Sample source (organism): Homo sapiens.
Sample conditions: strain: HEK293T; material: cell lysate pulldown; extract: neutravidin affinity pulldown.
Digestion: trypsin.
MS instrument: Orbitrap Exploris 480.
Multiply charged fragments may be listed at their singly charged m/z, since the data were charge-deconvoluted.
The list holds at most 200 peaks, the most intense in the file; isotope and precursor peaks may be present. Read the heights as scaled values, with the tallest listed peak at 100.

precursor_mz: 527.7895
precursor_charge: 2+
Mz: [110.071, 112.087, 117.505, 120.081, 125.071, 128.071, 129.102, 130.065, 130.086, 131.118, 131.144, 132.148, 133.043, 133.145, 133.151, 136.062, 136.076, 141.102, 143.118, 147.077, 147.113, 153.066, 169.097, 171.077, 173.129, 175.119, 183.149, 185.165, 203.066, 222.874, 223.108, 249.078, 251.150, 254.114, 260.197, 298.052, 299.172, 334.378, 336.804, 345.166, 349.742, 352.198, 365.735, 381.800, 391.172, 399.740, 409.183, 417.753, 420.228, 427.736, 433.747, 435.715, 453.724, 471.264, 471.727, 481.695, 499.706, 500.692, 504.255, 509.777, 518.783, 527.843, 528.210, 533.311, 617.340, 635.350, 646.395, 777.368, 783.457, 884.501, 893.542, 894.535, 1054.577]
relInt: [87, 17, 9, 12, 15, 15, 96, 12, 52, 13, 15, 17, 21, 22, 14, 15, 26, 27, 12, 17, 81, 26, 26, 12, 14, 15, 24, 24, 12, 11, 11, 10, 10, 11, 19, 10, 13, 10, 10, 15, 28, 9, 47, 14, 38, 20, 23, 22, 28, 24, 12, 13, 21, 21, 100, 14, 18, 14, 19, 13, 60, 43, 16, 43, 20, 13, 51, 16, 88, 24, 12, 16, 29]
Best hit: [Acetyl]-AGTHILC[Carbamidomethyl]IK
Conf.: 90%
Also possible: n/a
Mods: acetylation on the N-terminus and carbamidomethylation on C7
Calculated mass: 1053.5641 Da
Matched intensity: 50%
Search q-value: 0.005
Protein's organism: Homo sapiens
Observed mass: 1053.564 Da
Order not shown by the fragments: none
Interpreted peaks: 147.113 is y1, 260.197 is y2, 420.228 is y3, 533.311 is y4, 646.395 is y5, 783.457 is y6, 884.501 is y7, 471.264 is y8 2+, 171.077 is b2, 409.183 is b4, 635.350 is b6, 129.102 is y1-H2O, 130.086 is y1-NH3, 433.747 is y7-H2O 2+, 153.066 is b2-H2O, 254.114 is b3-H2O, 391.172 is b4-H2O, 504.255 is b5-H2O, 617.340 is b6-H2O, 777.368 is b7-H2O, 518.783 is precursor-H2O 2+, 1054.577 is precursor, 251.150 is internal HI, 352.198 is internal THI, 110.071 is Imm-H, 133.043 is Imm-C(cam)